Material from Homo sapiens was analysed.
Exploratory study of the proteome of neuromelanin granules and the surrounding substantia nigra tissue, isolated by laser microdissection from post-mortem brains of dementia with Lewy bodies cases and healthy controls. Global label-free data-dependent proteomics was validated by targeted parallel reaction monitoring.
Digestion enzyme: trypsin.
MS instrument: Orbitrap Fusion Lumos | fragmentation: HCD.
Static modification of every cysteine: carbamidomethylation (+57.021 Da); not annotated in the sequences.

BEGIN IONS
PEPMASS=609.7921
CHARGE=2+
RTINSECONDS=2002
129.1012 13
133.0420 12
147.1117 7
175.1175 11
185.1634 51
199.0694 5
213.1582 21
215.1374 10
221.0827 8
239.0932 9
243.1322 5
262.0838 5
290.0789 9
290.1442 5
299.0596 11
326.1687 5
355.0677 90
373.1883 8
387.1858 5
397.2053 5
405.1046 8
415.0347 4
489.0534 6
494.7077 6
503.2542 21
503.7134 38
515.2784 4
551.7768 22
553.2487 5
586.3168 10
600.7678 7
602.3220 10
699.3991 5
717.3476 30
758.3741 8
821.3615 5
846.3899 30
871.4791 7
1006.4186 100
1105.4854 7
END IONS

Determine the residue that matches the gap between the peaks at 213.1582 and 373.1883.
They sit 160.0301 apart, and that matches cysteine (C) with carbamidomethylation (residue mass 160.0306).

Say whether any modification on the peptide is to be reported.
Modifications to report: none.

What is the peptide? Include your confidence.
LVCEDVNVDR - confident, 99%

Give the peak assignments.
1006.4186 = y8, 185.1634 = a2, 503.7134 = y8^2, 846.3899 = y7, 717.3476 = y6, 503.2542 = y4, 213.1582 = b2, 133.0420 = immonium C(cam), 175.1175 = y1, 602.3220 = y5, 290.0789 = int. CE, 373.1883 = b3, 405.1046 = int. CED, 1105.4854 = y9, 494.7077 = y8-H2O^2, 262.0838 = int. CE-CO, 290.1442 = y2, 553.2487 = y9^2

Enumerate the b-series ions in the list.
b2 and b3.

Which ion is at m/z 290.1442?
The ion y2 gives the peak at m/z 290.1442; it corresponds to the last 2 residues (DR), charge 1+.